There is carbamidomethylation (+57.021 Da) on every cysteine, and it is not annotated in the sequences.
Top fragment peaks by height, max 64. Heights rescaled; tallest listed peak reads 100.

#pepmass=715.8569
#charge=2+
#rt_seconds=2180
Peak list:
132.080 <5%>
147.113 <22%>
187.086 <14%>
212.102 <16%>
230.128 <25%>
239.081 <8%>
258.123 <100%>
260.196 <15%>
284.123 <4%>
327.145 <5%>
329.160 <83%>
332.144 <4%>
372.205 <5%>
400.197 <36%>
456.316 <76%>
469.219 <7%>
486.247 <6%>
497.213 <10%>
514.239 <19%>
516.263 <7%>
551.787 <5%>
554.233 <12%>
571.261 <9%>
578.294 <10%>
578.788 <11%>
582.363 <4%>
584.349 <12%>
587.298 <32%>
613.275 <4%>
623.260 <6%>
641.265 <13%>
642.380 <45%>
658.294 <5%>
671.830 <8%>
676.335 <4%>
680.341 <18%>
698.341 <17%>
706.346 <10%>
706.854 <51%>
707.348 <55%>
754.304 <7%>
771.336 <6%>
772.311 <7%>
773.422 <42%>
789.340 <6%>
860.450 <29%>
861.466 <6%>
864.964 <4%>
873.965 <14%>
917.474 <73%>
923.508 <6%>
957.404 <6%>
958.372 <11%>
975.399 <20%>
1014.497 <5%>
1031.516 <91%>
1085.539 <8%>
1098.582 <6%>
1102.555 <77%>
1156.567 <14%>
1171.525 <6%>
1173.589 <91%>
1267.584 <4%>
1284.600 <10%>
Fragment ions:
m/z 147.113: y1
m/z 230.128: a2
m/z 258.123: b2
m/z 260.196: y2
m/z 284.123: GEP internal
m/z 329.160: b3
m/z 372.205: a4
m/z 400.197: b4
m/z 456.316: y4
m/z 486.247: a5
m/z 497.213: b5-NH3
m/z 514.239: b5
m/z 516.263: y10++
m/z 554.233: b6-NH3
m/z 571.261: b6
m/z 578.294: y12-H2O++
m/z 578.788: y12-NH3++
m/z 587.298: y12++
m/z 641.265: b7-NH3
m/z 642.380: y6
m/z 658.294: b7
m/z 671.830: y13-NH3++
m/z 680.341: y13++
m/z 706.854: precursor-H2O++
m/z 707.348: precursor-NH3++
m/z 772.311: b8-NH3
m/z 773.422: y7
m/z 789.340: b8
m/z 860.450: y8
m/z 917.474: y9
m/z 958.372: b10-NH3
m/z 975.399: b10
m/z 1014.497: y10-NH3
m/z 1031.516: y10
m/z 1102.555: y11
m/z 1156.567: y12-NH3
m/z 1171.525: b12
m/z 1173.589: y12
m/z 1267.584: b13-NH3
m/z 1284.600: b13
Suggested sequence: AWAANGSMGEPVIK
ID confidence: 99%
Other possibilities: nothing close
Formula: C63H99N17O19S
Error: -2.2 ppm
Explained intensity: 86%
Cleavages seen: 11 of 13
Precursor neutral mass: 1429.699 Da
Residues the ladder does not order: G9-E10, P11-V12

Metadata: Recorded for this sample: run type: standard. Fragmentation type: HCD. These are synthetic peptides, not a digest.